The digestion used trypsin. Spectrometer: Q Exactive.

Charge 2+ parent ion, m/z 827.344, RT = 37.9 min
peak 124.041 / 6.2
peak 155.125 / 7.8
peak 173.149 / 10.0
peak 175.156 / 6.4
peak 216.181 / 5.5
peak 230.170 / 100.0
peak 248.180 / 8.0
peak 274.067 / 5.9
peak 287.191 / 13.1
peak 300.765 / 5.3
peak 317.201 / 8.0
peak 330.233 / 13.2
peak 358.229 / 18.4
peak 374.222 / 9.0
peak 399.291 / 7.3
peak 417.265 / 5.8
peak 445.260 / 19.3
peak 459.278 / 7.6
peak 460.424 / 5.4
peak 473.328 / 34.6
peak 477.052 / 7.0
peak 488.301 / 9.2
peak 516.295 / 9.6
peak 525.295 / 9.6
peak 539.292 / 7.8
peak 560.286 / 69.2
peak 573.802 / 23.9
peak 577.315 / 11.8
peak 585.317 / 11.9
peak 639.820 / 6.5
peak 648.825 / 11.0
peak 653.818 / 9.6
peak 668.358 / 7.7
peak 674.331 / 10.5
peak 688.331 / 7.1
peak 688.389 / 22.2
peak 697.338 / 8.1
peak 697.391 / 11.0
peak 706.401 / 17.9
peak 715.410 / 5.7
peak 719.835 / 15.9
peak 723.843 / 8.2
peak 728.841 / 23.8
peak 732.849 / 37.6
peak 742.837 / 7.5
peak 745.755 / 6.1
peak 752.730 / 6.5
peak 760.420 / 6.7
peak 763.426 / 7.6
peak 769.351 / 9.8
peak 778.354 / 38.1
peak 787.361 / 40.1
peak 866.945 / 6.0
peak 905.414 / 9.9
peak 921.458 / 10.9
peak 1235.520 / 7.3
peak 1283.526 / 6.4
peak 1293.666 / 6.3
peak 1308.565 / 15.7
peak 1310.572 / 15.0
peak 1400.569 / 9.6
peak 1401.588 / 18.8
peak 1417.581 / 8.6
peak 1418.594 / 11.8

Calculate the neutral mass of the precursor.
Computed: 1652.673 Da. Method: (m/z − 1.00728) × 2.

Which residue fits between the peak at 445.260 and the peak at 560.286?
Peak-to-peak difference 115.026; matches aspartate (D), residue mass 115.027.

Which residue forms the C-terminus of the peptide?
That is alanine (A).

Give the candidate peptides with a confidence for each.
(tmt)-GASDK(tmt)C(cam)S(ph)C(cam)C(cam)A 0.99

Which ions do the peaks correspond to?
287.19 -> b1, 358.23 -> b2, 445.26 -> b3, 560.29 -> b4, 459.28 -> b5^2, 539.29 -> b6^2, 573.80 -> b7-98^2, 653.82 -> b8-98^2, 330.23 -> a2, 417.27 -> a3, 778.35 -> prec-98^2, 230.17 -> intact tag

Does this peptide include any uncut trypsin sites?
Yes; the enzyme missed 1, after K5.